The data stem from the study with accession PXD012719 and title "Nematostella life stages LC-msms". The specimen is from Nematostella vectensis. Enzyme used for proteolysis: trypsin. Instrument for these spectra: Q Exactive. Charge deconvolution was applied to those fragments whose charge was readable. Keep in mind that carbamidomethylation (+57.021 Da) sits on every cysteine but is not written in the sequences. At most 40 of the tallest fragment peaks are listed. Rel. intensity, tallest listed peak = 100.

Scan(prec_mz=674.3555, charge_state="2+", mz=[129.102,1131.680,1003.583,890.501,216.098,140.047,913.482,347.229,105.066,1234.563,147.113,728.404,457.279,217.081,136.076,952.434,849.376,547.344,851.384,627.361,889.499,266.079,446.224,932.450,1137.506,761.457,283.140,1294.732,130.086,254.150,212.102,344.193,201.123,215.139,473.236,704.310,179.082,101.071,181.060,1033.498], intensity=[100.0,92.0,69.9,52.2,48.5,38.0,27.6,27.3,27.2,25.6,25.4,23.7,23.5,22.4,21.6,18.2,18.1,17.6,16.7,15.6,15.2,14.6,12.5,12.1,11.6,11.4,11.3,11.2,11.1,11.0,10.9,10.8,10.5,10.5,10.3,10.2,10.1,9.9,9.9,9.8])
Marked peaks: 913.482 (y9); 728.404 (y7); 136.076 (imm. Y); 627.361 (y6); 254.150 (b3-H2O); 215.139 (b2); 101.071 (imm. Q)
Candidate: LTGYGQTGPLANR (highly likely, 90%)
Monoisotopic mass: 1346.6943 Da | Error: +1.6 ppm | Intensity explained: 13% | Bonds covered: 4 of 12 | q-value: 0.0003 | Observed mass: 1346.696 Da | Residues the ladder does not order: L1-T2, G3-Y4, G5-Q6, G8-R13